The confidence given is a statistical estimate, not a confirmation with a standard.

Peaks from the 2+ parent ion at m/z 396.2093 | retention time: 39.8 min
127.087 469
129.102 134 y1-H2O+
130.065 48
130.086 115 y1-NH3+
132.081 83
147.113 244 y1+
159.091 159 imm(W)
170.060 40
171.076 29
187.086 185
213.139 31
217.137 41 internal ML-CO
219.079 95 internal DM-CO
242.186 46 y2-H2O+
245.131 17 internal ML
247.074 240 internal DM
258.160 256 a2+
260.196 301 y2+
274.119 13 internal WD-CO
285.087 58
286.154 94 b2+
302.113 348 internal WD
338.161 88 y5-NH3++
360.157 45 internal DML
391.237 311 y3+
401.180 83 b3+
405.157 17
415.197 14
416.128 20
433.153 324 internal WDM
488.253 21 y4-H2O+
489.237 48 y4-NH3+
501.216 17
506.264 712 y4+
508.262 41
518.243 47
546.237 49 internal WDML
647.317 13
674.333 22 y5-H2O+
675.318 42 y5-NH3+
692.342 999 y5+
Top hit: VWDMLK
Confidence: almost certain
Calculated mass: 790.4047 Da
Protein match: U3 small nucleolar RNA-associated protein 15 homolog (UTP15, Q8TED0)
Protein positions: 231-236
Protein's organism: Homo sapiens
Measured neutral mass: 790.404 Da
Order not shown by the fragments: none

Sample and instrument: Taxonomy: Homo sapiens. Protease for the digest: trypsin. Fragmentation used: HCD.